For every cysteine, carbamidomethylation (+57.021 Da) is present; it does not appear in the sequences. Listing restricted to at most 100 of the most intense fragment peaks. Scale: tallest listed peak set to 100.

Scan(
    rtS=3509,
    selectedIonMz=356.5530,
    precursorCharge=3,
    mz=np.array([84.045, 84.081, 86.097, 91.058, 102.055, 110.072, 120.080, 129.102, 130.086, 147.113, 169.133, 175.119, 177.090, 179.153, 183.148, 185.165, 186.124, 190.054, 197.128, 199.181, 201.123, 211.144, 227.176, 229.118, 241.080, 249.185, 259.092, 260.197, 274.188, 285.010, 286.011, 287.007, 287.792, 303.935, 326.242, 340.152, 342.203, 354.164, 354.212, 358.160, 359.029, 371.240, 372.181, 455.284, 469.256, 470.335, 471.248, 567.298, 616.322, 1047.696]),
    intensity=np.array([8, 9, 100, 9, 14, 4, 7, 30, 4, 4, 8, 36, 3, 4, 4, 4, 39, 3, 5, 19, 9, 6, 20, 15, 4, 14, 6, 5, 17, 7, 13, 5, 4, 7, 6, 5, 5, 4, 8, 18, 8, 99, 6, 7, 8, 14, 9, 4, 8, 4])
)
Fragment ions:
| m/z | ion |
|---|---|
| 84.045 | Imm-E-H2O |
| 86.097 | Imm-L/I |
| 102.055 | Imm-E |
| 169.133 | internal PV-CO |
| 175.119 | y(1) |
| 183.148 | internal LP-CO |
| 186.124 | y(3) 2+ |
| 197.128 | internal PV |
| 199.181 | a(2) |
| 201.123 | internal VE-CO |
| 211.144 | internal LP |
| 227.176 | b(2) |
| 229.118 | internal VE |
| 241.080 | internal EE-H2O |
| 259.092 | internal EE |
| 274.188 | y(2) |
| 326.242 | b(3) |
| 340.152 | internal VEE-H2O |
| 342.203 | internal IVE |
| 354.212 | y(3)-NH3 |
| 358.160 | internal VEE |
| 371.240 | y(3) |
| 455.284 | b(4) |
| 471.248 | internal IVEE |
Possible identities:
1. LIVEELPVR (very high)
Formula: C49H86N12O14; Mass error: -1.4 ppm; Share of listed intensity explained: 71%; Backbone bonds with an ion: 6 of 8; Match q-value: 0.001

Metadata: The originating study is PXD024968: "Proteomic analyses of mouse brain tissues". The sample was obtained from Mus musculus. Protease used: trypsin. Instrument used: Q Exactive HF. Fragmentation used: HCD.